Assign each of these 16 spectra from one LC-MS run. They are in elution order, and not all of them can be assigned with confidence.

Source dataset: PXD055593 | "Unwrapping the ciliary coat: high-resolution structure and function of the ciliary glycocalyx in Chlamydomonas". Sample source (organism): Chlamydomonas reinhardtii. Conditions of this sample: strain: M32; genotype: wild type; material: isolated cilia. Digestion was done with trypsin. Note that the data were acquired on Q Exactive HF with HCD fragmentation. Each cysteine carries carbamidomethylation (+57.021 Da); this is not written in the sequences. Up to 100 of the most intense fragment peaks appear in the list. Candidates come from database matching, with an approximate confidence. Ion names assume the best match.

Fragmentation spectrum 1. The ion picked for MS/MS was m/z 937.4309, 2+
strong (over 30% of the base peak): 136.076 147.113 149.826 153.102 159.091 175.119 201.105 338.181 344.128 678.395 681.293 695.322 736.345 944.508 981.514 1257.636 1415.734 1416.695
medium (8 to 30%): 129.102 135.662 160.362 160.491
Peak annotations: 175.119: y1, 1257.636: y13, 201.105: a2, 344.128: b3, 678.395: y6, 338.181: y2, 136.076: immonium Y
Interpretation: PMDDSAGGGAAHEGVALYR 90%
Formula: C78H120N24O28S

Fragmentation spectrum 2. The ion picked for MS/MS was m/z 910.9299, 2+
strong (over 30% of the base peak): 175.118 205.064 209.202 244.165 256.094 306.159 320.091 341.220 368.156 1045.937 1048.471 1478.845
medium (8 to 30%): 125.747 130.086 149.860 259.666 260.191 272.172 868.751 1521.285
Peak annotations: 320.091: b3, 205.064: b2, 341.220: y3, 244.165: y2, 256.094: b3-CH4SO, 130.086: y1-NH3
Interpretation: GM[Oxidation]DLPATSYVEHYPPK 60%

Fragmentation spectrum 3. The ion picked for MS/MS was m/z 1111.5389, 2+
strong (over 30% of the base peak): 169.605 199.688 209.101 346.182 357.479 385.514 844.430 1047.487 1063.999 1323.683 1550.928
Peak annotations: 346.182: y3, 1323.683: y14, 844.430: y9
Interpretation: QQEQANAQPGLPDAVAAADGNR as its M+1 isotope 55%

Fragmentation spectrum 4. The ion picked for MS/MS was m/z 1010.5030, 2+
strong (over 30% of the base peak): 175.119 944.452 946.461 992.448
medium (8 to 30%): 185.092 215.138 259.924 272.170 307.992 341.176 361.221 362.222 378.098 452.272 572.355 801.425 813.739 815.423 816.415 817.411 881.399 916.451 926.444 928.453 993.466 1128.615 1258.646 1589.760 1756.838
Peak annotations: 946.461: b10, 175.119: y1, 572.355: y5, 928.453: b10-H2O, 815.423: y7, 1756.838: y18-NH3
Interpretation: VFTRGGAADAAGMDQVGLQR 55%; or AAANVGVM[Oxidation]VRELRSEMDR 15%
More than one sequence is compatible with the scan.

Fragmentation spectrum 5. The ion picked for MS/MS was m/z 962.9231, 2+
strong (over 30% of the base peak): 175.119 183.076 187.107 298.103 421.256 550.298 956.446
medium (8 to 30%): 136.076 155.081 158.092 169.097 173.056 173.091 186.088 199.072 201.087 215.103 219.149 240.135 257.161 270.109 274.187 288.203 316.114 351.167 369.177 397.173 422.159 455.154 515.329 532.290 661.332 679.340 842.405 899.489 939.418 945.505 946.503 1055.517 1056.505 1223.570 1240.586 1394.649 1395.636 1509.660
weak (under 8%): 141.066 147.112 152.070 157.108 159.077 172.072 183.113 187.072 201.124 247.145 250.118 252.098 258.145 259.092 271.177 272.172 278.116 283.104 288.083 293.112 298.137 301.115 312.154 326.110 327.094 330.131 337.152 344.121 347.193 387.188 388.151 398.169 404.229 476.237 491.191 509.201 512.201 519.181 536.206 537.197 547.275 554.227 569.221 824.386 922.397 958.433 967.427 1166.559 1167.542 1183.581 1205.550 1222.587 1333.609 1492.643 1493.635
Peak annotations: nothing assigned
Interpretation: no peptide assigned

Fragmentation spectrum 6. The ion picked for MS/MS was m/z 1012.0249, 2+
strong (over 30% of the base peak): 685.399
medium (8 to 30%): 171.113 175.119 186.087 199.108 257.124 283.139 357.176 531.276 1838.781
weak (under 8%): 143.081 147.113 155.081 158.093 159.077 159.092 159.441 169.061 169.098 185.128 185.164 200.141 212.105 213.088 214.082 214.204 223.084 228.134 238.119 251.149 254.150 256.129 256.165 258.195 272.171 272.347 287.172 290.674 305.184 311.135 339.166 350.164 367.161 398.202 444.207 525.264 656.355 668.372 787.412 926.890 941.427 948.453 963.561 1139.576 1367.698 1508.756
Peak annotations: 531.276: y5, 171.113: a2, 357.176: b4, 199.108: b2, 1139.576: y11, 525.264: b6-H2O, 339.166: b4-H2O, 305.184: y3, 238.119: b3-H2O, 256.129: b3, 147.113: y1, 656.355: b7, 228.134: a3, 287.172: y3-H2O, 444.207: b5
Interpretation: PTGTSVLVEGHLEATPEGTK 90%
Formula: C87H143N23O32

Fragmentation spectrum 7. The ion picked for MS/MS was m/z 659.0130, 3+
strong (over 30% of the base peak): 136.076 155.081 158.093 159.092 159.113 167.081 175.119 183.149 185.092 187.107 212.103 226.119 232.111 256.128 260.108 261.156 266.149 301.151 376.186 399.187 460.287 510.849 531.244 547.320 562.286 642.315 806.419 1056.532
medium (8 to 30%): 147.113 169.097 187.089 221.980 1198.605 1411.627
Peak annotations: 256.128: b3, 155.081: b2, 806.419: y7, 547.320: y5, 460.287: y4, 147.113: y1
Interpretation: PGTLESEGITAICVSANKK 90%
Formula: C83H143N23O30S

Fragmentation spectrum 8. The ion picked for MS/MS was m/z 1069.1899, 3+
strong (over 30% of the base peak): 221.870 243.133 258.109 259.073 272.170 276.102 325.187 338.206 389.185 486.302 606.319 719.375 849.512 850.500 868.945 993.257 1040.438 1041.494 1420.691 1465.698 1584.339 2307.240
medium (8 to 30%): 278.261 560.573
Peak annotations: 243.133: b2, 719.375: y12^2+, 606.319: y10^2+, 486.302: y4, 868.945: y15^2+, 1420.691: y12-NH3, 1465.698: b26^2+
Interpretation: IEPPSTTQEEEVEGLEPEPVEEDRPLTR 60%

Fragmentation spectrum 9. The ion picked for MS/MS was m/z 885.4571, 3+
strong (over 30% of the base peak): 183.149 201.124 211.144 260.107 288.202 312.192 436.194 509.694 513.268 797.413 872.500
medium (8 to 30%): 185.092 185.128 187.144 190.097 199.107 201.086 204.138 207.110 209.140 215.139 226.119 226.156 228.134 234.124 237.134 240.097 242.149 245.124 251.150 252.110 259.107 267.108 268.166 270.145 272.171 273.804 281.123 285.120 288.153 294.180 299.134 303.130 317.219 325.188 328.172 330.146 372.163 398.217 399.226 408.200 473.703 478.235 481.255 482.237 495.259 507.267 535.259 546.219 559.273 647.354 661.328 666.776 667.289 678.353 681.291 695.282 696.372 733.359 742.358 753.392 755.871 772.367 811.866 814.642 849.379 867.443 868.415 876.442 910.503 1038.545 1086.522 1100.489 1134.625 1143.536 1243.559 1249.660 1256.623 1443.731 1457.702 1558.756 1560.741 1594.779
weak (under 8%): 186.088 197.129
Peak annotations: 288.202: y2, 872.500: y7, 436.194: b4, 408.200: a4, 507.267: a5, 1249.660: y10, 535.259: b5, 185.092: b2, 1134.625: y9, 1443.731: y12, 299.134: b3, 647.354: y5, 281.123: b3-H2O, 733.359: b7
Interpretation: PSNHVPTITTYGHDYVPKPFDLR 90%
Formula: C122H180N32O35

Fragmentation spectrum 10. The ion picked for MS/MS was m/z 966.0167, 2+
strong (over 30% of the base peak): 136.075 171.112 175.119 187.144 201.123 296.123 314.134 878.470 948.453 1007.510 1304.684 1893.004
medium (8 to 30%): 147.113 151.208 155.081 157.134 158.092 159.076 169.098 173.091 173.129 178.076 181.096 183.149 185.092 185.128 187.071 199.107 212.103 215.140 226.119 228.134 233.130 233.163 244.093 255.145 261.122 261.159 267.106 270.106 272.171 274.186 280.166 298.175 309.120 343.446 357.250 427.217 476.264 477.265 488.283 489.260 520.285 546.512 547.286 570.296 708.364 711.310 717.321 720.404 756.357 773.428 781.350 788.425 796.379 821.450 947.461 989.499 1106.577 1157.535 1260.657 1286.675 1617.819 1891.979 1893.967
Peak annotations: 1304.684: y12, 175.119: y1, 314.134: internal PTD, 878.470: y8, 1007.510: y9, 201.123: b2, 296.123: internal PTD-H2O, 158.092: y1-NH3, 173.129: a2, 280.166: internal SIP-H2O, 1617.819: y15, 1106.577: y10, 520.285: y4, 1286.675: y12-H2O, 298.175: internal SIP, 989.499: y9-H2O, 427.217: internal IPTD, 821.450: y7, 720.404: y6
Interpretation: LSIPTDPTVEGTLSPTFR 99%
Formula: C86H139N21O29

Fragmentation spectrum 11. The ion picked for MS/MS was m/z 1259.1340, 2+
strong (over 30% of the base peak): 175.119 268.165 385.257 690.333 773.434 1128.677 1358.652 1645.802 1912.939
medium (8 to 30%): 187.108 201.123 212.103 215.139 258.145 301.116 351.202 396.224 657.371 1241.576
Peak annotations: 1358.652: y14, 1912.939: y20, 690.333: y6, 268.165: internal PAV, 175.119: y1, 1645.802: y17, 258.145: b3, 201.123: internal SL, 187.108: b2
Interpretation: SVAFSLPAVSSLPAATAAADCNAAVR 90%
Formula: C108H177N31O36S

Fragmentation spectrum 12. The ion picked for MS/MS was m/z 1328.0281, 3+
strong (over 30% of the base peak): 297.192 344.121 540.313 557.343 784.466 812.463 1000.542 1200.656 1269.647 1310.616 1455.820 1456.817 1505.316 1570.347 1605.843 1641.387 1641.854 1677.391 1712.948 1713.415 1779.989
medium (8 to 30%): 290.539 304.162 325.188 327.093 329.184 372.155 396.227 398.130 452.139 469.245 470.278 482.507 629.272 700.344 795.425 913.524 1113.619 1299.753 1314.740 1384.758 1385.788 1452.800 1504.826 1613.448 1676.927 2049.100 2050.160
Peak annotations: 1000.542: y10, 812.463: y8, 1200.656: y12, 1779.989: y19, 1505.316: y30^2+ iso1, 344.121: internal NND, 1570.347: y31^2+, 1456.817: y15 iso1, 557.343: y5, 1455.820: y15, 1605.843: y32^2+, 540.313: y5-NH3, 1641.387: y33^2+, 1504.826: y30^2+, 1113.619: y11, 913.524: y9, 1452.800: y29-NH3^2+, 2049.100: y22, 396.227: internal PGGIA, 795.425: y8-NH3, 1384.758: y14, 325.188: internal PGGI, 329.184: b3, 372.155: internal NDAA
Interpretation: TLNNDAAAAMSQYNTRPLPATPGGIAALSISTPASPLTAR as its M+1 isotope 65%; or TLNNDAAAAMSQYN[Deamidated]TRPLPATPGGIAALSISTPASPLTAR 10%; or TLNN[Deamidated]DAAAAMSQYNTRPLPATPGGIAALSISTPASPLTAR 5%
Either deamidation, or the instrument picked a heavier isotope.

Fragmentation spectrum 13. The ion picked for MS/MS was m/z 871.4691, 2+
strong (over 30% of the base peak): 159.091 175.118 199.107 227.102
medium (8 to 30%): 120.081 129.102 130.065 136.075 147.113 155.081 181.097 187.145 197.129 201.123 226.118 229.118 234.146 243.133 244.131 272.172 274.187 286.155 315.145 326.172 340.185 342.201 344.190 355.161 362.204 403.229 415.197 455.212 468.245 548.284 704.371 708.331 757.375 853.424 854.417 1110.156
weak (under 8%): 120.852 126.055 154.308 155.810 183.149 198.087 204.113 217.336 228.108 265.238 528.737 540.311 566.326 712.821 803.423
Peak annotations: 159.091: immonium W, 455.212: internal PEID, 147.113: y1, 704.371: y6, 355.161: b4, 548.284: y4, 234.146: y2, 468.245: b5, 129.102: y1-H2O, 340.185: internal PEI, 344.190: y3-H2O, 362.204: y3, 226.118: b3, 342.201: internal IDL
Interpretation: GAPEIDLLEVGVWQSK as its M+1 isotope 99%
Formula: C79H125N19O25

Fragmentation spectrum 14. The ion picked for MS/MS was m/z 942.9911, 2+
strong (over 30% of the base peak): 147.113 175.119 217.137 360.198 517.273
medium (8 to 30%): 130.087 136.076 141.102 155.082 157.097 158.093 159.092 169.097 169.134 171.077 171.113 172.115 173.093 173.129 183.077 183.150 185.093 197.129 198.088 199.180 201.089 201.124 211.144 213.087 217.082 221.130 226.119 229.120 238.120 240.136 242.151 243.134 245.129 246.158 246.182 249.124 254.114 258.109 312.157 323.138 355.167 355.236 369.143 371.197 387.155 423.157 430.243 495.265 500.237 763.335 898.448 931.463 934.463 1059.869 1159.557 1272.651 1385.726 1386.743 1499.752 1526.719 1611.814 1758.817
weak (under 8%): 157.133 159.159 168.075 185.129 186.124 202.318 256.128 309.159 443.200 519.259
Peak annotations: 147.113: y1, 369.143: b4-H2O, 173.093: a2, 246.182: y2, 1272.651: y11, 130.087: y1-NH3, 1159.557: y10, 387.155: b4, 500.237: b5, 183.077: b2-H2O, 201.089: b2, 1526.719: b14, 371.197: internal AADI, 931.463: y8, 254.114: b3-H2O, 934.463: precursor-NH3^2+, 1385.726: y12, 258.109: internal AAD
Interpretation: EAADIIILDDNFSSIVK, carrying a sodium ion in place of a proton (+21.982 Da) at an undetermined site 90%

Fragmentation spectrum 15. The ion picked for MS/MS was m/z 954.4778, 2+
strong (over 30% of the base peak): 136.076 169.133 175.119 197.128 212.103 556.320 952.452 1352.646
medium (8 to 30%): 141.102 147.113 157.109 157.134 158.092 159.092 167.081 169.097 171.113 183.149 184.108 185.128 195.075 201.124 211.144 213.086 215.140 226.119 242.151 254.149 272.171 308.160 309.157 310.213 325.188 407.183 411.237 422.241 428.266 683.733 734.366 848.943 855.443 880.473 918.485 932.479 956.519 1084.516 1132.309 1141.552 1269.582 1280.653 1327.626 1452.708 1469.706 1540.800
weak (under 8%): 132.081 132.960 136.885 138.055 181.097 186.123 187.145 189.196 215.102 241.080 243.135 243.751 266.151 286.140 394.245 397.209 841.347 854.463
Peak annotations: 175.119: y1, 556.320: y6, 212.103: b2, 169.133: internal PV-CO, 1352.646: b12, 197.128: internal PV, 952.452: b8, 183.149: internal PI-CO, 848.943: y16^2+, 211.144: internal PI, 956.519: y10, 158.092: y1-NH3, 310.213: internal PIV, 309.157: b3, 169.097: internal AP, 422.241: b4, 411.237: y4-NH3, 1469.706: y14-NH3, 254.149: internal PVG, 184.108: a2, 195.075: b2-NH3, 157.109: y1-H2O, 428.266: y4, 226.119: internal GAP, 325.188: internal NPI, 141.102: internal AP-CO, 215.140: internal IT, 394.245: a4, 187.145: internal IT-CO
Interpretation: PNPIVFFDITADGAPVGR + a sodium ion in place of a proton (+21.982 Da) (site open) 40%

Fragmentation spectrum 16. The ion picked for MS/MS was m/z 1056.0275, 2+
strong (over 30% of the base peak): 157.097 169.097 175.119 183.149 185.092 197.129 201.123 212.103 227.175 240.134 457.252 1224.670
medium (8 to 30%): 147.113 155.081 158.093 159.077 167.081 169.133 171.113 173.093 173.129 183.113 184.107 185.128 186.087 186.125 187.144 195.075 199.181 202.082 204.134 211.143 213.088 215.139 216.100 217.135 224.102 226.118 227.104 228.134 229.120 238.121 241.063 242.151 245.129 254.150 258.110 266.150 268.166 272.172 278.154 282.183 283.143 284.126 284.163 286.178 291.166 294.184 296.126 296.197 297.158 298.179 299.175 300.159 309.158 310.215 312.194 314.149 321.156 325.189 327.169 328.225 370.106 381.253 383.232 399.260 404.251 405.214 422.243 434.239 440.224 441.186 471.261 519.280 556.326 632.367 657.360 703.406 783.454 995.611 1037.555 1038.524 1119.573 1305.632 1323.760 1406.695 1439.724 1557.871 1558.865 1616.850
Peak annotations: 185.092: b2, 157.097: a2, 291.166: y3, 167.081: b2-H2O, 204.134: y2, 284.163: b3, 147.113: y1, 266.150: b3-H2O, 404.251: y4, 519.280: y5, 703.406: y7, 632.367: y6, 1305.632: y13, 186.125: y2-H2O
Interpretation: SPVPNPLTADACNAALDLSGK 90%
Formula: C89H147N25O32S